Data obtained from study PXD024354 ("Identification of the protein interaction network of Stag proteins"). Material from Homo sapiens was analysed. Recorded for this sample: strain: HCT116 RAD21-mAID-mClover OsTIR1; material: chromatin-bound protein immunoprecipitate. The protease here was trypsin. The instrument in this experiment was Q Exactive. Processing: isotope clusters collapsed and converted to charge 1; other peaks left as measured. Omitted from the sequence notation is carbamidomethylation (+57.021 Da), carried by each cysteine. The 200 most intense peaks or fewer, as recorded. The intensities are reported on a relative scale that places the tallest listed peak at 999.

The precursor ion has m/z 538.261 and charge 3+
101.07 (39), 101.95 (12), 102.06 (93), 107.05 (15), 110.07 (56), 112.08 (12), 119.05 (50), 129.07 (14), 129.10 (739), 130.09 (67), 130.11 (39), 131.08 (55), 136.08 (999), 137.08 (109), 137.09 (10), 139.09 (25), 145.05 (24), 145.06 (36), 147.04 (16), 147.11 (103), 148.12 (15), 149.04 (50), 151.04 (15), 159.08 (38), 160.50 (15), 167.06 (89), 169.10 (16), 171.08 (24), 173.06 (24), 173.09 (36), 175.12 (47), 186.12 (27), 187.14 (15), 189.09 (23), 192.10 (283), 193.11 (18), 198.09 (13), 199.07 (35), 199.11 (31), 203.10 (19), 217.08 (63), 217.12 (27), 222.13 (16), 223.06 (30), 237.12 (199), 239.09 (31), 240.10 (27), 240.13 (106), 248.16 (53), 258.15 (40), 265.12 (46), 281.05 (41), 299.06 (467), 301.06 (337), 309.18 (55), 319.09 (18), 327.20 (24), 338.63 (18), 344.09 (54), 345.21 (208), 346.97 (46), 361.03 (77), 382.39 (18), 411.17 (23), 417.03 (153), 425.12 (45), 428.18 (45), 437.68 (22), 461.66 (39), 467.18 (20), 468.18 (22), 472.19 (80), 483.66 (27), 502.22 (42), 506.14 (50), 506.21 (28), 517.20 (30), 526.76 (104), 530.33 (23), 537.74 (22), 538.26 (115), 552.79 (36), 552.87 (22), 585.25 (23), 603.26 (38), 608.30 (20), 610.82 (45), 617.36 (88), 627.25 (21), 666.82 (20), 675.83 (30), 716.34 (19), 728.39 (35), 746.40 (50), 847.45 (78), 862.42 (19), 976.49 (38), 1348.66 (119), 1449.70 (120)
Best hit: YTDEKETEGSKPTK
Assignment confidence: secure
PTMs: none
Bonds covered: 10 of 13
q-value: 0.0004
Protein's organism: Homo sapiens
Measured neutral mass: 1611.761 Da
Interpreted peaks: 147.11: y(1); 248.16: y(2); 345.21: y(3); 617.36: y(6); 309.18: y(6)++; 746.40: y(7); 847.45: y(8); 976.49: y(9); 552.79: y(10)++; 1348.66: y(12); 1449.70: y(13); 265.12: b(2); 129.10: y(1)-H2O; 130.09: y(1)-NH3; 327.20: y(3)-H2O; 728.39: y(7)-H2O; 237.12: a(2); 538.26: prec+++; 502.22: DEKE internal; 102.06: imm. E; 136.08: imm. Y; 130.11: y(1)-H2O isotope; 137.08: imm. Y isotope; 148.12: y(1) isotope